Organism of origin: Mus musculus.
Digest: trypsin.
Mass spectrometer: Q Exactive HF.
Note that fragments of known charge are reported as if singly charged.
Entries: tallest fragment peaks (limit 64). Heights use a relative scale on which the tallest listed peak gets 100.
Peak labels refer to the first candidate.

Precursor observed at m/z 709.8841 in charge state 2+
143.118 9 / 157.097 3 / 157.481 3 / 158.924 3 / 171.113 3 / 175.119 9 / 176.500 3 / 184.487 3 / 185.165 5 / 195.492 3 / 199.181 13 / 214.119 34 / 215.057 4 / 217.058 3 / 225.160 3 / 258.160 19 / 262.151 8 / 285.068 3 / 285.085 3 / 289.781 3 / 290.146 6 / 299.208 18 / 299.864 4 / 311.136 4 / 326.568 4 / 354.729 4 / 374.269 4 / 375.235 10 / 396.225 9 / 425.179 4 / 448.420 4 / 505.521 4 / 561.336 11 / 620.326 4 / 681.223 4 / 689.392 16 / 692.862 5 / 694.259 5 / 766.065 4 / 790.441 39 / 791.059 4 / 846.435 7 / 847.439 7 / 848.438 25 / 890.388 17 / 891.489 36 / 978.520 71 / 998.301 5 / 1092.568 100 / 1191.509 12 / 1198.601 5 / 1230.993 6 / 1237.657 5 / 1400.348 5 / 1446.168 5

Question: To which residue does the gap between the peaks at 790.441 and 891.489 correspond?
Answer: The peaks are 101.048 apart, matching threonine (T) with residue mass 101.048.

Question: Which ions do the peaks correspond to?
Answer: y1 +R = 175.119, y2 +S = 262.151, y3 +L = 375.235, y5 +SV = 561.336, y6 +Q = 689.392, y7 +T = 790.441, y8 +T = 891.489, y9 +S = 978.520, y10 +N = 1092.568, b2 +GV = 157.097, b3 +G = 214.119, internal GL-CO = 143.118, internal GL = 171.113

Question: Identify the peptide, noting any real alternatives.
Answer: GVGLNSTTQSVLSR (firm, 99%)

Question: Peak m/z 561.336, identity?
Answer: The ion at m/z 561.336 is y5, corresponding to the last 5 residues (SVLSR), charge 1+.

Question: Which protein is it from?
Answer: Roquin-1 (Rc3h1, Q4VGL6), residues 118 to 131.

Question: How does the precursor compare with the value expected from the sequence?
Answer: Taking 709.8835 as the calculated m/z, the error equals +0.8 ppm.